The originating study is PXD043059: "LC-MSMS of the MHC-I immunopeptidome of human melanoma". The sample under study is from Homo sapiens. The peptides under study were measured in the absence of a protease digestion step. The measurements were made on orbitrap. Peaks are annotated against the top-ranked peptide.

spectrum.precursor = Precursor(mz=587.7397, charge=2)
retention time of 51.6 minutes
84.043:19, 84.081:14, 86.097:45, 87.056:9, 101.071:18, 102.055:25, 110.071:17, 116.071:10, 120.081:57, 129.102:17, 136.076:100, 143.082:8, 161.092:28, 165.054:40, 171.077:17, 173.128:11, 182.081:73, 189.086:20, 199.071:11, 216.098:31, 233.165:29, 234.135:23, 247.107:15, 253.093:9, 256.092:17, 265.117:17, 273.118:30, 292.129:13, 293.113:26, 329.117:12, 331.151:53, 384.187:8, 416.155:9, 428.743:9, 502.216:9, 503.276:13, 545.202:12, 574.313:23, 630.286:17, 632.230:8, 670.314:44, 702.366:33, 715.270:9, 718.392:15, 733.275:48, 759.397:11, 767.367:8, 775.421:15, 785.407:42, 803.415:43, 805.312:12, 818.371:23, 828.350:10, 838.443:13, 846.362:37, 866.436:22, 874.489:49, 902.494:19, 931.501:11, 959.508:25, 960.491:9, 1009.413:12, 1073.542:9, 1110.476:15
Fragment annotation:
ion	m/z
immonium L/I	86.097
immonium E	102.055
immonium H	110.071
immonium Y	136.076
a2	161.092
b2-H2O	171.077
y1	182.081
b2	189.086
y2-CH4SO	265.117
y2	329.117
int YHD	416.155
int EYHD	545.202
y5-CH4SO	630.286
b6-H2O	715.270
b6	733.275
a7	818.371
b7-H2O	828.350
b7	846.362
Peptide: TSEYHDIM[Oxidation]Y
Probability: 99%
Runners-up: none
Modifications: oxidation on M8 | Chemical formula: C51H71N11O19S | Theoretical neutral mass: 1173.4648 Da | Bond coverage: 4 of 8 | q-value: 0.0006 | Protein: Protein O-glucosyltransferase 1 (POGLUT1, Q8NBL1) | Protein's organism: Homo sapiens | Observed mass: 1173.465 Da | Order not fixed by the main ion series: T1-S2, E3-D6